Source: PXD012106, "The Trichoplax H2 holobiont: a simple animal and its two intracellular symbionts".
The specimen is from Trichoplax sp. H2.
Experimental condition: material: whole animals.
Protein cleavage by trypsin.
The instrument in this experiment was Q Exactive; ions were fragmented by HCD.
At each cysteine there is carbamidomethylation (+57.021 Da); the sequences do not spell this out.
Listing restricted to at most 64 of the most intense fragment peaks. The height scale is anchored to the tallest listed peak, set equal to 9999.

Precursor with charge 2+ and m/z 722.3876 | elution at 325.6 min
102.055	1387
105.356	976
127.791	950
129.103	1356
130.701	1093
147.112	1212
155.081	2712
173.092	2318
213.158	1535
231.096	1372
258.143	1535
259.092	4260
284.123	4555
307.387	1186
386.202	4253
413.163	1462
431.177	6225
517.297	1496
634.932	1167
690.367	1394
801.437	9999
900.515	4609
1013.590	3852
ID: ATEEIVGNIIEQK (near certain, 99%)
PTMs: none
Calculated monoisotopic mass: 1442.7617 Da
Share of listed intensity explained: 89%
Bond coverage: 6 of 12
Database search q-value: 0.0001
Precursor neutral mass: 1442.761 Da
Order taken from the database: A1-T2, G7-I9, I10-Q12
Peak labels: 801.437: y7; 431.177: b4; 900.515: y8; 284.123: b3-H2O; 259.092: internal EE; 386.202: y3-H2O; 1013.590: y9; 155.081: b2-H2O; 173.092: b2; 213.158: internal IV; 258.143: y2-NH3; 517.297: y4; 413.163: b4-H2O; 102.055: imm. E; 231.096: internal TE; 129.103: y1-H2O; 147.112: y1